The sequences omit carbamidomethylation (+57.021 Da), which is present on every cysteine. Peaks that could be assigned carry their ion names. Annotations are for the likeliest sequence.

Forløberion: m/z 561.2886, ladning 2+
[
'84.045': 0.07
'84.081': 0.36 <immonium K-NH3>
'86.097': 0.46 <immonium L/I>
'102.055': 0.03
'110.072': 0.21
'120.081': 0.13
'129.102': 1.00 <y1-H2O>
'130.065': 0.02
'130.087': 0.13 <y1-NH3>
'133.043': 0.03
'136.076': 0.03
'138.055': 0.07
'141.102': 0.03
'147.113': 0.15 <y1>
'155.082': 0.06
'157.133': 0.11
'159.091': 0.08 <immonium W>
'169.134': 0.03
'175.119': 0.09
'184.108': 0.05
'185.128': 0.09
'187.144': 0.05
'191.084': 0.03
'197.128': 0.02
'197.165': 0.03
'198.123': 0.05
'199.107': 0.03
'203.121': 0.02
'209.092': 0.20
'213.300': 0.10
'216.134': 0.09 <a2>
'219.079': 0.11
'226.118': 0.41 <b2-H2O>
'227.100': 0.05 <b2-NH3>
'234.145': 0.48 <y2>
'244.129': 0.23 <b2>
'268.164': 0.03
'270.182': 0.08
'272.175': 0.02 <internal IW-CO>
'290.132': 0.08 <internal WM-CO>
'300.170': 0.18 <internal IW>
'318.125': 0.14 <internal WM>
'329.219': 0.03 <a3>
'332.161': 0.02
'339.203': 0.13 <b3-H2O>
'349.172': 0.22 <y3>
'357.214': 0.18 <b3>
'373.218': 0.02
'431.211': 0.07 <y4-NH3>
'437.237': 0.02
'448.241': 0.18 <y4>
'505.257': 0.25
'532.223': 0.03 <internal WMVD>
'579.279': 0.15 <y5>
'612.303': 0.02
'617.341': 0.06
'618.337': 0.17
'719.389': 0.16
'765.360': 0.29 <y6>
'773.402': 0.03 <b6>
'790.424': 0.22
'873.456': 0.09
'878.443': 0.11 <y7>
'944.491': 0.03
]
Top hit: DKIWMVDSK, almost certain
Modified residues: none
Calculated mass: 1120.5587 Da
Precursor error: +3.5 ppm
Explained intensity: 65%
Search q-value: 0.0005
Source protein: Malic enzyme NAD-binding domain-containing protein (DPMN_050874, A0A9D4CIQ5)
Species: Dreissena polymorpha
Order taken from the database: D1-K2

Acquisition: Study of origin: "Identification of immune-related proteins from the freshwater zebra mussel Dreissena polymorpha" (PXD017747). Biological source: Dreissena polymorpha. The sample was digested using trypsin. Instrument | Q Exactive HF.